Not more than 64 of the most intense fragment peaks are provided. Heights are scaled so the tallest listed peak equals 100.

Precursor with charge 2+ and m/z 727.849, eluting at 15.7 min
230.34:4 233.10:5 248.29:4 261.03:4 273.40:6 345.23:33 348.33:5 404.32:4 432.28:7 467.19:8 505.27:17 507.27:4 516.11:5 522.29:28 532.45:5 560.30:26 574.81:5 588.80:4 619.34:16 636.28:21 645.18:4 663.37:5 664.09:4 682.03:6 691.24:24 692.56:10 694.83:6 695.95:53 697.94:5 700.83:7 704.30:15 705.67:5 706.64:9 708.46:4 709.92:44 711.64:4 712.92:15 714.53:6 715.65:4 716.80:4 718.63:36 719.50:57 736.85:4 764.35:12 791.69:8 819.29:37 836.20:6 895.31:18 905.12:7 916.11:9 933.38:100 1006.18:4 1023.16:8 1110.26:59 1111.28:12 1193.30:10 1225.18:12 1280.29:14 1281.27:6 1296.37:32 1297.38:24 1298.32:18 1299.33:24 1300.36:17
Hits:
1. [+229.1629]-DSQMQNPYSR	near certain, 99%
Modifications: a TMT 6/10/11-plex tag on the N-terminus | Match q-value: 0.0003 | Protein's organism: Homo sapiens | Observed mass: 1453.683 Da
Fragment matches:
230.34 4 ?
233.10 5 ?
248.29 4 ?
261.03 4 ?
273.40 6 ?
345.23 33 b1
348.33 5 ?
404.32 4 a2
432.28 7 b2
467.19 8 ?
505.27 17 y4-NH3
507.27 4 ?
516.11 5 ?
522.29 28 y4
532.45 5 ?
560.30 26 b3
574.81 5 ?
588.80 4 ?
619.34 16 y5-NH3
636.28 21 y5
645.18 4 ?
663.37 5 a4
664.09 4 ?
682.03 6 ?
691.24 24 b4
692.56 10 ?
694.83 6 ?
695.95 53 ?
697.94 5 ?
700.83 7 ?
704.30 15 ?
705.67 5 ?
706.64 9 ?
708.46 4 ?
709.92 44 ?
711.64 4 ?
712.92 15 ?
714.53 6 ?
715.65 4 ?
716.80 4 ?
718.63 36 prec-H2O 2+
719.50 57 ?
736.85 4 ?
764.35 12 y6
791.69 8 ?
819.29 37 b5
836.20 6 ?
895.31 18 y7
905.12 7 ?
916.11 9 ?
933.38 100 b6
1006.18 4 ?
1023.16 8 ?
1110.26 59 y9
1111.28 12 y9 13C
1193.30 10 b8
1225.18 12 ?
1280.29 14 b9
1281.27 6 b9 13C
1296.37 32 ?
1297.38 24 ?
1298.32 18 ?
1299.33 24 ?
1300.36 17 ?

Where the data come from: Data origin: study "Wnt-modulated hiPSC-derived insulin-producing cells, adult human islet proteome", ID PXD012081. Sample: Homo sapiens. Recorded for this sample: run type: fraction series; material: hiPSC-derived pancreatic endocrine cells and adult pancreatic islets (mixed in TMT pool); extract: basic pH reversed-phase peptide fraction. Proteins were subjected to digestion with trypsin. The mass spectrometer used was Orbitrap Fusion, with CID as the fragmentation method. Fragment m/z values are accurate only to about 0.5.